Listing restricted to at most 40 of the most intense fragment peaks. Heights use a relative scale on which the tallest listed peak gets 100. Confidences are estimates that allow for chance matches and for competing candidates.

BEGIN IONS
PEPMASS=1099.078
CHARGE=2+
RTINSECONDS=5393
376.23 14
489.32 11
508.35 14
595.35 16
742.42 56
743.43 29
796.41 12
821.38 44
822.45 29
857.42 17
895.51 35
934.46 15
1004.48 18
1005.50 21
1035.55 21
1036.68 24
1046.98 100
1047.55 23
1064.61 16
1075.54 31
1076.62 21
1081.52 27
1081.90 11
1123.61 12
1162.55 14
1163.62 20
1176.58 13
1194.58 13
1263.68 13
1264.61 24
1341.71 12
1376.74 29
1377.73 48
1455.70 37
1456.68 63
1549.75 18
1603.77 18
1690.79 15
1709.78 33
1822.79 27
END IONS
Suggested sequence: [+304.2071]-AIC[+57.0215]GDLTSAFDFSGK[+304.2071] - 99%
Chemical formula: C85[13C]14H155N19[15N]4O30S | Explained intensity: 44% | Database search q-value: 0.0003 | From protein: phospholipase C (KY5_7016, A0A291QKM9) | Residues: 439-453
Fragment assignments:
508.35,y(2)
595.35,y(3)
742.42,y(4)
857.42,y(5)
1004.48,y(6)
1075.54,y(7)
1162.55,y(8)
1263.68,y(9)
1376.74,y(10)
376.23,b(1)
489.32,b(2)
821.38,b(5)
934.46,b(6)
1035.55,b(7)
1455.70,b(11)
1690.79,y(13)-18
743.43,y(4) M+1
822.45,b(5) M+1
1076.62,y(7) M+1

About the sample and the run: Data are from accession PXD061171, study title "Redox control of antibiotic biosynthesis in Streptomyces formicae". Organism(s): Streptomyces formicae. Experimental condition: material: whole-cell biomass; medium: SFM agar; time: 5 days growth. Digest: trypsin. Fragmentation: CID; instrument: Orbitrap Eclipse. Fragment m/z values are accurate only to about 0.5.